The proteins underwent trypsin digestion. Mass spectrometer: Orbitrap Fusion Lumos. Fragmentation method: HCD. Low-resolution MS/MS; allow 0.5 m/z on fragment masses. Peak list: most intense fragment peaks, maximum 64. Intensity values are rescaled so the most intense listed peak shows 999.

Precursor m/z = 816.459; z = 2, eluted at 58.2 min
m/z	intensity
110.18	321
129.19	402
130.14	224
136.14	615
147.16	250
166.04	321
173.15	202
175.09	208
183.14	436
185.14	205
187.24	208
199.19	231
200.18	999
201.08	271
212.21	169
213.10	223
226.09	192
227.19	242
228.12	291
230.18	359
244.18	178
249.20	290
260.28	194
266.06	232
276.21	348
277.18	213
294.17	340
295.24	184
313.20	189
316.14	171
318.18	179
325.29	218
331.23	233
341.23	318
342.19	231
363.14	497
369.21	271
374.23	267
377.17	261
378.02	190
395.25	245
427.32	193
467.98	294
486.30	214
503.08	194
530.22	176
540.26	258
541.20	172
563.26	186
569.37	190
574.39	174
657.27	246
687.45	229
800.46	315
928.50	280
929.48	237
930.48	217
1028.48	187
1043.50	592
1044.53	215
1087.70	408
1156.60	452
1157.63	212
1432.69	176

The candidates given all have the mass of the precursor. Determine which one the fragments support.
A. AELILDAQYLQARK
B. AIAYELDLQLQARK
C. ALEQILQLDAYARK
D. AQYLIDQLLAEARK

Best fit: D

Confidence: 99%
Assignments:
ion	m/z
imm(Y)	136.14
y1	147.16
b2-NH3	183.14
b2	200.18
b3	363.14
y3	374.23
y4-NH3	486.30
y5	574.39
y6	687.45
y7	800.46
y8	928.50
y9	1043.50
y9 iso1	1044.53
y10	1156.60
y10 iso1	1157.63
y12	1432.69